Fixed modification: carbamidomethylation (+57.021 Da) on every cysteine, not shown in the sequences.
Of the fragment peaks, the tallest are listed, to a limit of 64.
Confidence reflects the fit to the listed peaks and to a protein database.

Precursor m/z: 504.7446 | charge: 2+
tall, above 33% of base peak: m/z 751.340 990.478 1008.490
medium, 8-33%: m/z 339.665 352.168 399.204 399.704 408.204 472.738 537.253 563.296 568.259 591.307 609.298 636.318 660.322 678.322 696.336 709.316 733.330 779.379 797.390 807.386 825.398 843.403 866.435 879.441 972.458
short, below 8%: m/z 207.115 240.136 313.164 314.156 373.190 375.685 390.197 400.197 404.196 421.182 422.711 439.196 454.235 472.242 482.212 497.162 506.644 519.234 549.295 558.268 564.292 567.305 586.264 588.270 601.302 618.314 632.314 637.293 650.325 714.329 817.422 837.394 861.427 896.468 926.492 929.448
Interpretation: EKDVHSFF
Confidence: firm
Modifications: none
Formula: C47H65N11O14
Mass error: +3.4 ppm
Explained intensity: 43%
Bonds covered: 7 of 7
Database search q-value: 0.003
Neutral mass: 1007.475 Da
Explained peaks: 1008.49 (prec); 751.34 (y6); 678.32 (b6-18); 696.34 (b6); 825.40 (b7-18); 843.40 (b7); 609.30 (b5); 339.67 (b6-18(2+)); 537.25 (y4); 879.44 (y7); 636.32 (y5); 733.33 (y6-18); 439.20 (int(DVHS)); 519.23 (y4-18); 472.24 (b4); 240.14 (b2-18); 618.31 (y5-18); 861.43 (y7-18); 454.24 (b4-18)

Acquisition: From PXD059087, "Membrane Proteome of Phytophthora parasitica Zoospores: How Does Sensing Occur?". Species of origin: Phytophthora nicotianae. Sample details: material: zoospore flagella membrane fraction; time: zoospore stage; medium: V8 liquid medium, then 2% water agar for 7 days, zoospores released in water; extract: membrane-enriched (Mem-PER), SDS-PAGE gel band in-gel tryptic digest. Proteolysis was carried out with trypsin. Recorded on timsTOF Pro.